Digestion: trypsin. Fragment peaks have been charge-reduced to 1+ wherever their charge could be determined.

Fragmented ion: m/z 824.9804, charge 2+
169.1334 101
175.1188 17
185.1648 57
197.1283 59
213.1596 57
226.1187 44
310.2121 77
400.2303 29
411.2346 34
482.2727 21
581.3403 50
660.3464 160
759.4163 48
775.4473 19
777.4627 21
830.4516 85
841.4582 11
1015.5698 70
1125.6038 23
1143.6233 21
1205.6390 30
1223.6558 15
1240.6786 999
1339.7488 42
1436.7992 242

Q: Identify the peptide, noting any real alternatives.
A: VLPVPQK[+57.0215]AVPYPQR
Confidence in the match: 90%
Lower-ranked matches: n/a

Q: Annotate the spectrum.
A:
1240.68  y10
1436.80  y12
660.35  y5
169.13  internal PV-CO
830.45  y7
310.21  b3
1015.57  y8
197.13  internal PV
185.16  a2
213.16  b2
581.34  internal PQK[+57.0215]AV
759.42  y6
226.12  internal PQ
1339.75  y11
411.23  internal PQK[+57.0215]
400.23  y3
482.27  internal PQK[+57.0215]A
1143.62  y9
775.45  y13++
175.12  y1
1223.66  y10-NH3

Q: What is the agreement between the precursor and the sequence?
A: m/z (calc) = 824.9803; error = +0.1 ppm.